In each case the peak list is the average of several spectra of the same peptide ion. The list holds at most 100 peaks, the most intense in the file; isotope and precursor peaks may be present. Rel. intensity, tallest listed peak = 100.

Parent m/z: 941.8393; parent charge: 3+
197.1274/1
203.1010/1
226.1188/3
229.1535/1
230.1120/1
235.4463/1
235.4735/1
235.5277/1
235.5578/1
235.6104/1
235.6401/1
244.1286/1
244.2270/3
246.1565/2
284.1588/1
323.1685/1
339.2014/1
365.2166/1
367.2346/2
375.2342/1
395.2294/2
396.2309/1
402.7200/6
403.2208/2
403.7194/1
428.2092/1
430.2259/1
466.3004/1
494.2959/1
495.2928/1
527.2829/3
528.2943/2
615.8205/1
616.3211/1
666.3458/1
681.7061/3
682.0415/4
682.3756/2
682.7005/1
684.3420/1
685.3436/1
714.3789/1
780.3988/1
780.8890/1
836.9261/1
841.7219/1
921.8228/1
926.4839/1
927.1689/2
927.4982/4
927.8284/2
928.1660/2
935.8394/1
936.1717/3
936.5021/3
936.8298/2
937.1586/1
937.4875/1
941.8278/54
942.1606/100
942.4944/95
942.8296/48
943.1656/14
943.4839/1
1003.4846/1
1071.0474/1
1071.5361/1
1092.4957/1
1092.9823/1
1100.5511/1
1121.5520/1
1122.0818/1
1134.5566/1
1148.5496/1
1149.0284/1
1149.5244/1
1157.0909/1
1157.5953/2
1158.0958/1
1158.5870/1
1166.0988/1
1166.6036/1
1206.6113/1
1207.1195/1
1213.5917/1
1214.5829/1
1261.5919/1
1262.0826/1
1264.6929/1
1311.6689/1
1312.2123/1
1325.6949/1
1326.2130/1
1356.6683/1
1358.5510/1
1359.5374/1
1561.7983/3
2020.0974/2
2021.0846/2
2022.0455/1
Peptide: E[-18.0106]LGLVATDTLRLPMTPITDSGRETVR
Confidence: 0.90
Molecular formula: C121H207N35O40S; Monoisotopic mass: 2822.4960 Da; Matched intensity: 80%; Bonds covered: 8 of 25; Source protein: 4-hydroxy-tetrahydrodipicolinate synthase (dapA, P0A6L2); Protein positions: 258-283; Taxon: Escherichia coli; Residues the ladder does not order: E1-L4, A6-R11, P13-M14, P16-D19, S20-E23, T24-R26
Annotated peaks: 942.1606 [parent+++ 13C], 942.4944 [parent+++ 13C2], 941.8278 [parent+++], 942.8296 [parent+++ 13C3], 402.7200 [y7++], 936.5021 [parent-H2O+++ 13C2], 936.1717 [parent-H2O+++ 13C], 403.2208 [y7++ 13C], 1157.5953 [y21-NH3++ 13C], 2021.0846 [b19 13C], 395.2294 [b4], 936.8298 [parent-H2O+++ 13C3], 2020.0974 [b19], 367.2346 [a4], 935.8394 [parent-H2O+++], 1157.0909 [y21-NH3++], 1158.0958 [y21-NH3++ 13C2], 244.1286 [y4-NH3++], 494.2959 [b5], 780.3988 [y14++], 1121.5520 [y20-NH3++], 1207.1195 [y22-NH3++ 13C], 1213.5917 [y11-NH3], 780.8890 [y14++ 13C], 1071.5361 [y19-NH3++ 13C], 466.3004 [a5], 1206.6113 [y22-NH3++], 1264.6929 [b12], 1003.4846 [y9-NH3], 197.1274 [a2], 495.2928 [b5 13C], 836.9261 [y15++], 1158.5870 [y21-NH3++ 13C3], 615.8205 [y11++], 375.2342 [y3], 1071.0474 [y19-NH3++], 403.7194 [y7++ 13C2], 1214.5829 [y11-NH3 13C], 666.3458 [y12++], 616.3211 [y11++ 13C], 396.2309 [b4 13C]

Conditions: Sample species: Escherichia coli. Spectra were acquired by HCD fragmentation.